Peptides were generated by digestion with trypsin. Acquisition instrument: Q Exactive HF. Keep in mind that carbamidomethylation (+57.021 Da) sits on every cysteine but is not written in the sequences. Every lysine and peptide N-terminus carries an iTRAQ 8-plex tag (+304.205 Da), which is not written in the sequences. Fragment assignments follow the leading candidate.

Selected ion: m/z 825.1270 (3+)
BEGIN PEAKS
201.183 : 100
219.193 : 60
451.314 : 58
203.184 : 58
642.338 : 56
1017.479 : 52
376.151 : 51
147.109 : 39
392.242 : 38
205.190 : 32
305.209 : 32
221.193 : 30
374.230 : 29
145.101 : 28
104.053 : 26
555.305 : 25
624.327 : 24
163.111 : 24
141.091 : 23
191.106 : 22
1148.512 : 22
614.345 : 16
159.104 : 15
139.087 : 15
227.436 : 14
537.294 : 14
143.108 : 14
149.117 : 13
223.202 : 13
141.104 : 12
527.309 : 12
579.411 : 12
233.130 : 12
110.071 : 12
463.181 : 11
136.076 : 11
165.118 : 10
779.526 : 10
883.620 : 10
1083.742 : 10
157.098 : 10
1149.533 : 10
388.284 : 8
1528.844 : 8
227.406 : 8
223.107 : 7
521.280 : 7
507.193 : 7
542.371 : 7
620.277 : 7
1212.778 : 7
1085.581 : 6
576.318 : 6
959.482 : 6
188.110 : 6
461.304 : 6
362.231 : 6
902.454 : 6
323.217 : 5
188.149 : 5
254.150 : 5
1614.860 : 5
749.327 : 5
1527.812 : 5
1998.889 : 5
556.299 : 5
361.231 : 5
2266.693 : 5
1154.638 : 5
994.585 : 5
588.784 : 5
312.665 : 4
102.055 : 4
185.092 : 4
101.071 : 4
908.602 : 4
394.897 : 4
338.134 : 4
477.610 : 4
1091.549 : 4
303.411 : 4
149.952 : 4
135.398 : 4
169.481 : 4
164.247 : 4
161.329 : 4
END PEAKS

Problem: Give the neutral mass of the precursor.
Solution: The neutral mass is 2472.359 Da, from (m/z − 1.00728) × 3.

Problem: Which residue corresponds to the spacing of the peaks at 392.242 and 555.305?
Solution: Measured gap 163.063 versus residue mass 163.063: a match to tyrosine (Y).

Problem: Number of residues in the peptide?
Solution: It has 13 residues.

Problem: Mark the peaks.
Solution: 451.314 (y(1)); 883.620 (y(2)); 1083.742 (y(4)); 542.371 (y(4)++); 1212.778 (y(5)); 392.242 (b(1)); 555.305 (b(2)); 642.338 (b(3)); 902.454 (b(5)); 1017.479 (b(6)); 1148.512 (b(7)); 537.294 (b(2)-H2O); 624.327 (b(3)-H2O); 527.309 (a(2)); 614.345 (a(3)); 376.151 (int. PYD); 463.181 (int. SPYD); 620.277 (int. PYDML); 102.055 (imm. E); 104.053 (imm. M); 136.076 (imm. Y); 305.209 (tag ion)

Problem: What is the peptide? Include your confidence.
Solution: {"SYSPYDMLESIKK": "firm"}

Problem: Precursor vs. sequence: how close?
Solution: Since the calculated m/z is 825.1307, the error works out to -4.5 ppm.

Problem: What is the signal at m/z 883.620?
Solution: The ion y(2) gives the peak at m/z 883.620; it corresponds to the last 2 residues (KK), charge 1+.

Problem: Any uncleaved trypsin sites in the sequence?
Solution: The chain stayed uncut after K12, which makes 1.

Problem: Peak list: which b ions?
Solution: b1, b2, b3, b5, b6 and b7.